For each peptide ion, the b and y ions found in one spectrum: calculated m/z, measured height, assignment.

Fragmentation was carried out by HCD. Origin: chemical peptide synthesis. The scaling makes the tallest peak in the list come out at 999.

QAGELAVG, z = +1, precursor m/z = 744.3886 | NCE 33
175.108 118 y2
200.103 509 b2
257.124 176 b3
386.167 999 b4
499.251 450 b5
570.288 666 b6
669.357 196 b7

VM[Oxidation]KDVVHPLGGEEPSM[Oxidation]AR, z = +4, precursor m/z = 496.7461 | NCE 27
175.119 30 y1
240.615 10 y4^2+
246.156 80 y2
247.111 100 b2
289.142 809 y5^2+
375.206 10 b3
393.191 110 y3
413.218 70 b7^2+
426.889 30 b12^3+
461.744 20 b8^2+
480.223 300 y4
490.233 10 b4
518.286 80 b9^2+
537.259 60 y15^3+
546.797 80 b10^2+
575.308 310 b11^2+
577.276 709 y5
589.301 20 b5
639.829 999 b12^2+
688.370 30 b6
704.350 519 b13^2+
706.319 10 y6
796.393 10 b15^2+
825.429 130 b7

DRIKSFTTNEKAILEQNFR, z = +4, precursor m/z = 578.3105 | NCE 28
374.211 125 b6^2+
403.711 250 y6^2+
436.230 375 y3
464.581 375 b12^3+
502.275 375 b13^3+
513.314 250 b4
539.970 250 b14^3+
564.289 999 y4
582.984 125 b15^3+
596.801 125 b10^2+
660.849 375 b11^2+
681.362 250 y11^2+
693.331 999 y5
696.367 624 b12^2+
731.886 375 y12^2+
732.403 375 y18^3+
752.910 375 b13^2+
782.410 250 y13^2+
806.416 749 y6
919.500 125 y7

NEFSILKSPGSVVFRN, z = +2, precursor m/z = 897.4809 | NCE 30
244.093 294 b2
391.161 294 b3
436.230 59 y3
478.193 294 b4
535.299 29 y4
545.804 59 y10^2+
591.277 118 b5
602.346 59 y11^2+
702.404 88 y13^2+
704.361 88 b6
775.938 235 y14^2+
778.421 29 y7
831.454 59 b15^2+
832.456 29 b7
840.459 118 y15^2+
875.473 764 y8
919.488 235 b8
962.505 999 y9
1073.563 59 b10
1090.600 558 y10
1203.684 529 y11
1316.769 118 y12
1403.801 147 y13
1550.869 59 y14

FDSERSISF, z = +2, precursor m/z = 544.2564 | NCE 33
166.086 789 y1
253.118 619 y2
263.103 340 b2
350.135 30 b3
361.659 30 b6^2+
461.717 10 b8^2+
609.336 110 y5
635.278 80 b5
722.310 300 b6
738.378 100 y6
825.410 999 y7
835.394 310 b7
922.427 290 b8
940.437 579 y8